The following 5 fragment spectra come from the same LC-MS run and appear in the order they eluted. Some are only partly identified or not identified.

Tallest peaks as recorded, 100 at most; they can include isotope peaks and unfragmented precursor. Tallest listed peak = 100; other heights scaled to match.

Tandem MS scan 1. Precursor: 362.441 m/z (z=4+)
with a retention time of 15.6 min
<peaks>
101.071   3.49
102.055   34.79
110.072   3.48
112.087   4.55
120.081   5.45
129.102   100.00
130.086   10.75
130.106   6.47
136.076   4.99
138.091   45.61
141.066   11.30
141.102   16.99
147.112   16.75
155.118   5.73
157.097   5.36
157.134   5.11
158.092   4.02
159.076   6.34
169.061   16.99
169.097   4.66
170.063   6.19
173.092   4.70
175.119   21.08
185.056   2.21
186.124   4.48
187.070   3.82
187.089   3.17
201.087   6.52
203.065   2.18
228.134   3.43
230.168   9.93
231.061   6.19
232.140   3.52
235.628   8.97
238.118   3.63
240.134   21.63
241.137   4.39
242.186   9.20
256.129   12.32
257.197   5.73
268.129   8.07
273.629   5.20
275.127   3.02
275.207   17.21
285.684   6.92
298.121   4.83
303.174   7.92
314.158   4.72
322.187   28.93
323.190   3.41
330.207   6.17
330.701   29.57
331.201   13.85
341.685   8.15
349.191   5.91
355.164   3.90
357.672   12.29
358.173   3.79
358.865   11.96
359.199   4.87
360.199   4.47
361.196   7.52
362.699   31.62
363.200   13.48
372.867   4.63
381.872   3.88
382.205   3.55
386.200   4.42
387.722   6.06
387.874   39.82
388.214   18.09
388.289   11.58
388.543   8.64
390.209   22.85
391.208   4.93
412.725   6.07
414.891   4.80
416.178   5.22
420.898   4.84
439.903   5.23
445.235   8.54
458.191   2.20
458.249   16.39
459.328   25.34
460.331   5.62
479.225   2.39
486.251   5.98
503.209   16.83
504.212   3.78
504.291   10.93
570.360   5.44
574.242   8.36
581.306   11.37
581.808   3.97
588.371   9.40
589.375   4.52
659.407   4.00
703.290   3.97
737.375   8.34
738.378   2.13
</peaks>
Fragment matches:
m/z 147.112: y1 +K
m/z 275.207: y2 +K
m/z 388.289: y3 +L
m/z 459.328: y4 +A
m/z 230.168: y4++
m/z 588.371: y5 +E
m/z 659.407: y6 +A
m/z 330.207: y6++
m/z 387.722: y7++ +D
m/z 445.235: y8++ +D
m/z 358.865: y9+++ +K[+57.0215]
m/z 581.306: y10++ +S
m/z 387.874: y10+++
m/z 420.898: y11+++ +V
m/z 439.903: y12+++ +G
m/z 187.070: b2 +EG
m/z 129.102: y1-H2O
m/z 130.086: y1-NH3
m/z 257.197: y2-H2O
m/z 570.360: y5-H2O
m/z 285.684: y5-H2O++
m/z 169.061: b2-H2O
m/z 268.129: b3-H2O
m/z 355.164: b4-H2O
m/z 102.055: a1
m/z 159.076: a2
m/z 416.178: int K[+57.0215]DD
m/z 503.209: int SK[+57.0215]DD
m/z 130.106: y1-H2O isotope
m/z 359.199: y9+++ isotope
m/z 460.331: y4 isotope
m/z 504.212: int SK[+57.0215]DD isotope
m/z 581.808: y10++ isotope
m/z 589.375: y5 isotope
Best hit: EGVSK[+57.0215]DDAEALKK [0.80] or EGVSKD[+57.0215]DAEALKK [0.05] or anything else [0.15]
Positional isomers that this scan does not fully resolve.
Observed mass: 1445.735 Da

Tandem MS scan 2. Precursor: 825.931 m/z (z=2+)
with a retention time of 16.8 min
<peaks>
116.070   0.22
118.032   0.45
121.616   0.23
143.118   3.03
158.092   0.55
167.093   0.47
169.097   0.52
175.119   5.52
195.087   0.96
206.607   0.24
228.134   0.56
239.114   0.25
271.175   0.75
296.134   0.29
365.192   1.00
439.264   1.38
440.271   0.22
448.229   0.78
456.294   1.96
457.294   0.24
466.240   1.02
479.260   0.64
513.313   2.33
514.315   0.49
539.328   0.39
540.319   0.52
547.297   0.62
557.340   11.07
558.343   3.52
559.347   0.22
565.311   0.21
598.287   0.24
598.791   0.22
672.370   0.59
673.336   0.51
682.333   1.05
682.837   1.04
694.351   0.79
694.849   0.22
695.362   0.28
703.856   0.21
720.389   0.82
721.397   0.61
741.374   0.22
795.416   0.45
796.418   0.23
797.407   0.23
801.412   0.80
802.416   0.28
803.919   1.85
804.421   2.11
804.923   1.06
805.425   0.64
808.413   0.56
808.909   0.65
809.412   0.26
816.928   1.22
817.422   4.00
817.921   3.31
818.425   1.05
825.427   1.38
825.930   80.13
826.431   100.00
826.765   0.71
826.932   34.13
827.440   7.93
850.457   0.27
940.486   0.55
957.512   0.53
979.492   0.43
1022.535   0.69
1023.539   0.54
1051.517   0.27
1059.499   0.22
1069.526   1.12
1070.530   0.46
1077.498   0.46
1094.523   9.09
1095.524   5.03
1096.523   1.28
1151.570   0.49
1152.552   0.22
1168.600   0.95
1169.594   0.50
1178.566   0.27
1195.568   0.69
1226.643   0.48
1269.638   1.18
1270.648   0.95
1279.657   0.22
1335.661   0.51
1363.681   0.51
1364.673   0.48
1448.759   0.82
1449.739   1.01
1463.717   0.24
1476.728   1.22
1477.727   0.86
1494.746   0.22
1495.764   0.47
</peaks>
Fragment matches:
m/z 175.119: y1 +R
m/z 456.294: y4 +PAI
m/z 557.340: y5 +T
m/z 672.370: y6 +D
m/z 801.412: y7 +E
m/z 957.512: y8 +R
m/z 479.260: y8++
m/z 228.134: b2 +[+57.0215]-IG
m/z 365.192: b3 +H
m/z 466.240: b4 +T
m/z 565.311: b5 +V
m/z 694.351: b6 +E
m/z 850.457: b7 +R
m/z 979.492: b8 +E
m/z 1094.523: b9 +D
m/z 1195.568: b10 +T
m/z 598.287: b10++
m/z 682.333: b12++ +PA
m/z 1476.728: b13 +I
m/z 158.092: y1-NH3
m/z 271.175: y2-NH3
m/z 439.264: y4-NH3
m/z 539.328: y5-H2O
m/z 540.319: y5-NH3
m/z 940.486: y8-NH3
m/z 1069.526: y9-NH3
m/z 1168.600: y10-NH3
m/z 1269.638: y11-NH3
m/z 703.856: y12-NH3++
m/z 1463.717: y13-NH3
m/z 448.229: b4-H2O
m/z 547.297: b5-H2O
m/z 1077.498: b9-NH3
m/z 673.336: b12-H2O++
m/z 143.118: a1
m/z 816.928: prec-H2O++
m/z 817.422: prec-NH3++
m/z 825.930: prec++
m/z 167.093: int GH-CO
m/z 169.097: int PA
m/z 195.087: int GH
m/z 239.114: int HT
m/z 296.134: int GHT
m/z 440.271: y4-NH3 isotope
m/z 457.294: y4 isotope
m/z 558.343: y5 isotope
m/z 559.347: y5 2nd isotope
m/z 598.791: b10++ isotope
m/z 682.837: b12++ isotope
m/z 802.416: y7 isotope
m/z 817.921: prec-NH3++ isotope
m/z 818.425: prec-NH3++ 2nd isotope
m/z 826.431: prec++ isotope
m/z 826.932: prec++ 2nd isotope
m/z 827.440: prec++ 3rd isotope
m/z 1070.530: y9-NH3 isotope
m/z 1095.524: b9 isotope
m/z 1096.523: b9 2nd isotope
m/z 1169.594: y10-NH3 isotope
m/z 1270.648: y11-NH3 isotope
m/z 1477.727: b13 isotope
Best hit: [+57.0215]-IGHTVEREDTPAIR [0.70] or anything else [0.30]
Observed mass: 1649.847 Da

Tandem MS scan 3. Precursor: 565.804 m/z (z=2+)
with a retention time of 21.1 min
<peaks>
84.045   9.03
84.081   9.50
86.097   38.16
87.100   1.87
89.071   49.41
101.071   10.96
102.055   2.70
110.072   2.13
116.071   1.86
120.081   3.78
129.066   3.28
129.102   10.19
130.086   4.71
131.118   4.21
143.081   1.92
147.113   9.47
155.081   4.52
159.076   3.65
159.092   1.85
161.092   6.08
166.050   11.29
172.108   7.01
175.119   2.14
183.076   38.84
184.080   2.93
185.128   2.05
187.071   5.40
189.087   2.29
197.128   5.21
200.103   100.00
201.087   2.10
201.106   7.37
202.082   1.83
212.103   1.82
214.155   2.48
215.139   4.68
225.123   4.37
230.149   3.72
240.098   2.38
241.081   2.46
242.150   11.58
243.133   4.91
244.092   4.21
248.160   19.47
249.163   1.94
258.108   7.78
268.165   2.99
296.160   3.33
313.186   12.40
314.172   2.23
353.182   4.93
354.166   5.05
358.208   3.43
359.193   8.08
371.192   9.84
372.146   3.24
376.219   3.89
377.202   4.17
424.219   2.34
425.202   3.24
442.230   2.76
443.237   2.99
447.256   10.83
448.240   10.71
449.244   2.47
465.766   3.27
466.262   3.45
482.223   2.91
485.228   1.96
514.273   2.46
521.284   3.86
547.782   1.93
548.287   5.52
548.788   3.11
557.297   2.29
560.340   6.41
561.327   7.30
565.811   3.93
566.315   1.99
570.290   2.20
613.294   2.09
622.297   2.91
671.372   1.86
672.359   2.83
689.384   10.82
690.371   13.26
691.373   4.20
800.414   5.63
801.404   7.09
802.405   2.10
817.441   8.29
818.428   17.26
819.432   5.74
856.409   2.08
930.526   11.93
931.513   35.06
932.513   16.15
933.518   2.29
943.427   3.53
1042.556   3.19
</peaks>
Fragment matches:
m/z 147.113: y1 +K
m/z 248.160: y2 +T
m/z 376.219: y3 +Q
m/z 447.256: y4 +A
m/z 560.340: y5 +I
m/z 689.384: y6 +E
m/z 818.428: y7 +Q[+0.9840]
m/z 931.513: y8 +L
m/z 466.262: y8++
m/z 200.103: b2 +AQ
m/z 313.186: b3 +L
m/z 442.230: b4 +Q[+0.9840]
m/z 129.102: y1-H2O
m/z 130.086: y1-NH3
m/z 230.149: y2-H2O
m/z 358.208: y3-H2O
m/z 359.193: y3-NH3
m/z 671.372: y6-H2O
m/z 672.359: y6-NH3
m/z 800.414: y7-H2O
m/z 801.404: y7-NH3
m/z 521.284: y9-H2O++
m/z 183.076: b2-NH3
m/z 296.160: b3-NH3
m/z 424.219: b4-H2O
m/z 425.202: b4-NH3
m/z 172.108: a2
m/z 557.297: prec-NH3++
m/z 185.128: int IA
m/z 214.155: int QL-CO
m/z 215.139: int LQ[+0.9840]-CO
m/z 242.150: int QL
m/z 243.133: int LQ[+0.9840]
m/z 314.172: int EIA
m/z 371.192: int QLQ[+0.9840]
m/z 84.045: imm. E-H2O
m/z 84.081: imm. K-NH3
m/z 86.097: imm. L/I
m/z 101.071: imm. Q
m/z 102.055: imm. E
m/z 87.100: imm. L/I isotope
m/z 184.080: b2-NH3 isotope
m/z 201.106: b2 isotope
m/z 249.163: y2 isotope
m/z 802.405: y7-NH3 isotope
m/z 819.432: y7 isotope
m/z 932.513: y8 isotope
m/z 933.518: y8 2nd isotope
Best hit: AQLQ[+0.9840]EIAQTK [0.95]
Chemical formula: C48H83N13O18; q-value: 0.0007; Observed mass: 1129.593 Da

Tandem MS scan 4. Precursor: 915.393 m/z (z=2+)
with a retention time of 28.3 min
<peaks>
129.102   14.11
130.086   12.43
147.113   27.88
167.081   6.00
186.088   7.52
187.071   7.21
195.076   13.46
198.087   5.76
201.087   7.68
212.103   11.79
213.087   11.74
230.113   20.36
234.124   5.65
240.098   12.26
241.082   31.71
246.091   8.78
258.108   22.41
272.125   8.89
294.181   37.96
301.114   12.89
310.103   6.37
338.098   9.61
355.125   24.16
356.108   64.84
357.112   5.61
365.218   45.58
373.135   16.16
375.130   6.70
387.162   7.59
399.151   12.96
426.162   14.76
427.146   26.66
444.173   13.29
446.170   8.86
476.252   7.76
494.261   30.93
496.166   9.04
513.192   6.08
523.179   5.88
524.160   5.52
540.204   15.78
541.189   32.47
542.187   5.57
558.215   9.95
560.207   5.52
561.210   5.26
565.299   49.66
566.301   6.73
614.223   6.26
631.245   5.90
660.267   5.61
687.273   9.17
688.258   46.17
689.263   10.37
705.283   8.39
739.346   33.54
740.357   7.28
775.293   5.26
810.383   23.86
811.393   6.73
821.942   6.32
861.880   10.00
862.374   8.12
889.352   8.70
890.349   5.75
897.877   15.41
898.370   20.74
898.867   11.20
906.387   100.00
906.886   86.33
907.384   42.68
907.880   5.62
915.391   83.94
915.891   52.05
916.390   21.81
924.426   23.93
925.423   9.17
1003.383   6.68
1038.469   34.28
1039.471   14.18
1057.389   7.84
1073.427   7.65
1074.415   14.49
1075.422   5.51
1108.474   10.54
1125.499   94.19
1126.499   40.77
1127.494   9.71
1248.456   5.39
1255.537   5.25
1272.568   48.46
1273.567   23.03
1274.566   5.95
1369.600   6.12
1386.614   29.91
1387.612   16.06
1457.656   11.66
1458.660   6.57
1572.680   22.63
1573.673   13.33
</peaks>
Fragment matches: none made
Best hit: no peptide assigned
Observed mass: 1828.771 Da

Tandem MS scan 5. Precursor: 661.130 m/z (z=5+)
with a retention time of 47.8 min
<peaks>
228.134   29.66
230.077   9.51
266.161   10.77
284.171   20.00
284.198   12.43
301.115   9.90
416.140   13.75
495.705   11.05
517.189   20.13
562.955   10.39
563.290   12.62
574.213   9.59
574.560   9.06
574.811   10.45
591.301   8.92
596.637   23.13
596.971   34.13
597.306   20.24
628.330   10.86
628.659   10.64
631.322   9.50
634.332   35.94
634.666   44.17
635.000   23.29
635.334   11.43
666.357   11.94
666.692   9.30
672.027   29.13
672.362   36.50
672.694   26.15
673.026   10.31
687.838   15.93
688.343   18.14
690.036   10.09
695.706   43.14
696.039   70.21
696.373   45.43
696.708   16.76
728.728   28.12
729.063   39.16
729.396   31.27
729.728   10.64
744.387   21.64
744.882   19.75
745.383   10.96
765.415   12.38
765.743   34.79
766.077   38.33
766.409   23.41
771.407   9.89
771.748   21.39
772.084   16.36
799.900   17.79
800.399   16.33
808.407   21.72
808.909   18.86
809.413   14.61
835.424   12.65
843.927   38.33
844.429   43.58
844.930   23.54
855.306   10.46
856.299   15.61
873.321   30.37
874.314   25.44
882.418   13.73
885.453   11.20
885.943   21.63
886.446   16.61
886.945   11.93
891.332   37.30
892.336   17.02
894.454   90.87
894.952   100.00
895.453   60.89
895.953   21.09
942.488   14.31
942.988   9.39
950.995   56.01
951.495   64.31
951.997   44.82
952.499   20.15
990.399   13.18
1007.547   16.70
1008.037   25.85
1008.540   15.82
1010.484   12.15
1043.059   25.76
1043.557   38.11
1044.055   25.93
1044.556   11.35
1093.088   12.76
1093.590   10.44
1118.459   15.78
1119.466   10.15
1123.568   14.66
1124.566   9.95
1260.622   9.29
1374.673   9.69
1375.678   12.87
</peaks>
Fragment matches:
m/z 284.171: y2 +HK
m/z 631.322: y5 +FAE
m/z 882.418: y7 +GH[+57.0215]
m/z 1010.484: y8 +Q
m/z 1123.568: y9 +L
m/z 1260.622: y10 +H
m/z 1374.673: y11 +N
m/z 687.838: y11++
m/z 744.387: y12++ +I
m/z 808.407: y13++ +Q
m/z 843.927: y14++ +A
m/z 562.955: y14+++
m/z 894.454: y15++ +T
m/z 596.637: y15+++
m/z 950.995: y16++ +L
m/z 634.332: y16+++
m/z 1007.547: y17++ +L
m/z 672.027: y17+++
m/z 1043.059: y18++ +A
m/z 695.706: y18+++
m/z 728.728: y19+++ +V
m/z 771.407: y20+++ +Q
m/z 301.115: b3 +DAN
m/z 416.140: b4 +D
m/z 517.189: b5 +T
m/z 574.213: b6 +G
m/z 891.332: b9 +STE
m/z 990.399: b10 +V
m/z 1118.459: b11 +Q
m/z 266.161: y2-H2O
m/z 799.900: y13-NH3++
m/z 835.424: y14-NH3++
m/z 885.453: y15-H2O++
m/z 885.943: y15-NH3++
m/z 942.488: y16-NH3++
m/z 873.321: b9-H2O
m/z 228.134: int VQ
m/z 230.077: int ND
m/z 284.198: int VAL
m/z 563.290: y14+++ isotope
m/z 596.971: y15+++ isotope
m/z 597.306: y15+++ 2nd isotope
m/z 634.666: y16+++ isotope
m/z 635.000: y16+++ 2nd isotope
m/z 635.334: y16+++ 3rd isotope
m/z 672.362: y17+++ isotope
m/z 672.694: y17+++ 2nd isotope
m/z 673.026: y17+++ 3rd isotope
m/z 688.343: y11++ isotope
m/z 696.039: y18+++ isotope
m/z 696.373: y18+++ 2nd isotope
m/z 696.708: y18+++ 3rd isotope
m/z 729.063: y19+++ isotope
m/z 729.396: y19+++ 2nd isotope
m/z 729.728: y19+++ 3rd isotope
m/z 744.882: y12++ isotope
m/z 745.383: y12++ 2nd isotope
m/z 771.748: y20+++ isotope
m/z 772.084: y20+++ 2nd isotope
m/z 800.399: y13-NH3++ isotope
m/z 808.909: y13++ isotope
m/z 809.413: y13++ 2nd isotope
m/z 844.429: y14++ isotope
m/z 844.930: y14++ 2nd isotope
m/z 886.446: y15-NH3++ isotope
m/z 886.945: y15-NH3++ 2nd isotope
m/z 892.336: b9 isotope
m/z 894.952: y15++ isotope
m/z 895.453: y15++ 2nd isotope
m/z 895.953: y15++ 3rd isotope
m/z 942.988: y16-NH3++ isotope
m/z 951.495: y16++ isotope
m/z 951.997: y16++ 2nd isotope
m/z 952.499: y16++ 3rd isotope
m/z 1043.557: y18++ isotope
m/z 1044.055: y18++ 2nd isotope
m/z 1044.556: y18++ 3rd isotope
m/z 1119.466: b11 isotope
m/z 1124.566: y9 isotope
m/z 1375.678: y11 isotope
Best hit: DANDTGSTEVQVALLTAQINHLQGH[+57.0215]FAEHK [0.40] or DANDTGSTEVQVALLTAQINHLQGHFAE[+57.0215]HK [0.30] or anything else [0.30]
Positional isomers that this scan does not fully resolve.
Observed mass: 3300.614 Da

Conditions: The protease used was trypsin. Ions fragmented via HCD.